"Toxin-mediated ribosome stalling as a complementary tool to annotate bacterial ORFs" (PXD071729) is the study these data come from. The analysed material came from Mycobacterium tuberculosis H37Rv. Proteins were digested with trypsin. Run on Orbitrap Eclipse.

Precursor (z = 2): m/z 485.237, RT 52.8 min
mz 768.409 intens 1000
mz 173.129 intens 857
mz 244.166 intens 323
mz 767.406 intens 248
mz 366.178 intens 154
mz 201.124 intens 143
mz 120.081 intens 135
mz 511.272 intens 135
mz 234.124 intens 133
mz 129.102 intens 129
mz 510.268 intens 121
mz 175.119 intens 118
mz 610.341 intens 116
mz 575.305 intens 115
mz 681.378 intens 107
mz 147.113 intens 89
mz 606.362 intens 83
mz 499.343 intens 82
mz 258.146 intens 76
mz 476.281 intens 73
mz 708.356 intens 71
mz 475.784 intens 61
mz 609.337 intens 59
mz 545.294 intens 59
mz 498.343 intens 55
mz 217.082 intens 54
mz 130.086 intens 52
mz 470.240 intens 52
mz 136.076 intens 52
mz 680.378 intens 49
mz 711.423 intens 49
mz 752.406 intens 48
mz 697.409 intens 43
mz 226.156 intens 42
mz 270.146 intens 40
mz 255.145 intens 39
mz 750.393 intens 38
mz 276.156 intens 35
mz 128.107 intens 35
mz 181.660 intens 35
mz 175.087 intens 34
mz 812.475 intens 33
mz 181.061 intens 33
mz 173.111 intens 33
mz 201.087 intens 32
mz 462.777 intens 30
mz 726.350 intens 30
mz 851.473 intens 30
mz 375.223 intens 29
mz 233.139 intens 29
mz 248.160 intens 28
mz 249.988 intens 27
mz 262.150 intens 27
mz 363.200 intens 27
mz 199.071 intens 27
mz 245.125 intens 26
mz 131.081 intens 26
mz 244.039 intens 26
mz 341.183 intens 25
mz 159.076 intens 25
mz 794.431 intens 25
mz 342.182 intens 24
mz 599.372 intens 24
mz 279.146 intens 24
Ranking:
1. NFYSVDPK	fairly confident
Mods: none; Explained intensity: 19%; From protein: Cobalamin biosynthesis protein CobN (cobN, O53498); Location: 805-812; Observed mass: 968.459 Da; Order taken from the database: N1-F2, S4-D6
Assigned peaks: 147.11 is y1, 244.17 is y2, 545.29 is y5, 708.36 is y6, 129.10 is y1-H2O, 130.09 is y1-NH3, 226.16 is y2-H2O, 341.18 is y3-H2O, 234.12 is a2, 120.08 is Imm-F, 136.08 is Imm-Y
Looks chimeric with: TVSAVFTSR (2+), giving 175.12 is y1, 201.12 is b2, 262.15 is y2, 363.20 is y3, 510.27 is y4, 609.34 is y5, 680.38 is y6, 767.41 is y7